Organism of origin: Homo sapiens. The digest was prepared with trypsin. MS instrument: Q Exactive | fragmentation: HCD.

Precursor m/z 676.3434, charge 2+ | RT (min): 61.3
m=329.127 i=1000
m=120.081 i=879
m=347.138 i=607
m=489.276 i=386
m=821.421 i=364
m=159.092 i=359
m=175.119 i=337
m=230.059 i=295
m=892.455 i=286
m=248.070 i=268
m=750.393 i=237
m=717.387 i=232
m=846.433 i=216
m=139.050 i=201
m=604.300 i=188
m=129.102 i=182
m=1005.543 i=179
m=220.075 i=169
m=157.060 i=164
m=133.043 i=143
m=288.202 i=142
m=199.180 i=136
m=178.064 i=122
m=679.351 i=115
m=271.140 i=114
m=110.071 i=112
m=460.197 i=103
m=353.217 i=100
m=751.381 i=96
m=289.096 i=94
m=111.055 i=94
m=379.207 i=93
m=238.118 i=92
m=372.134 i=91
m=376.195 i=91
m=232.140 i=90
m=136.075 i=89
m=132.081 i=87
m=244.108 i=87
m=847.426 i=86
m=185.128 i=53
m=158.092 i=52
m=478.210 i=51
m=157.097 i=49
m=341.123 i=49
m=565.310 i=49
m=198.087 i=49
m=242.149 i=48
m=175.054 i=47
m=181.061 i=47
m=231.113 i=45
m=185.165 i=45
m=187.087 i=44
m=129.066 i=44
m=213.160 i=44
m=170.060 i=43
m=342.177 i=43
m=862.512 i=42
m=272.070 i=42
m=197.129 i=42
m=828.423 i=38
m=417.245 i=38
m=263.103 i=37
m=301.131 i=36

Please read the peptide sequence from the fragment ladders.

A neutral mass of 1350.672 Da follows from the precursor at m/z 676.3434 with charge 2+.

y series | from C-terminus | start H2O + H+ (19.018):
y1 175.119: +156.101 = R
y2 232.140: +57.021 = G
y3 379.207: +147.067 = F
y5 565.310: +186.103 = possibly S + V
y6 679.351: +114.041 = N
y7 750.393: +71.042 = A
y8 821.421: +71.028 = A
y9 892.455: +71.034 = A
y10 1005.543: +113.088 = L/I
From the last y ion up to MH+: 346.14 = a gap (residues unknown)

From the N-terminus, the b series, with one proton (1.007) as its origin:
b2 248.070: +247.063 = possibly C(+57.02) + S
b3 347.138: +99.068 = V

The steps fix (247.063 Da)VLAAAN(186.103 Da)FGR, where a mass stands for residues that they leave open. L stands for leucine or isoleucine, which have the same mass.

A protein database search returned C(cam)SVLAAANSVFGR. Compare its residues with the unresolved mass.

247.063 Da is C(cam)S, whose residues add up to 247.063.
186.103 Da is SV, whose residues add up to 186.100.
Total: 1350.671 Da calculated, 1350.672 Da from the precursor.

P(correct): 99%
Fragment assignments:
b3-H2O 329.127
imm. F 120.081
b3 347.138
y8 821.421
y1 175.119
b2-H2O 230.059
y9 892.455
b2 248.070
y7 750.393
y10 1005.543
a2 220.075
a1 133.043
y6 679.351
y3 379.207
y2 232.140
internal LA 185.128
y1-NH3 158.092
y5 565.310
internal VL-CO 185.165
internal VL 213.160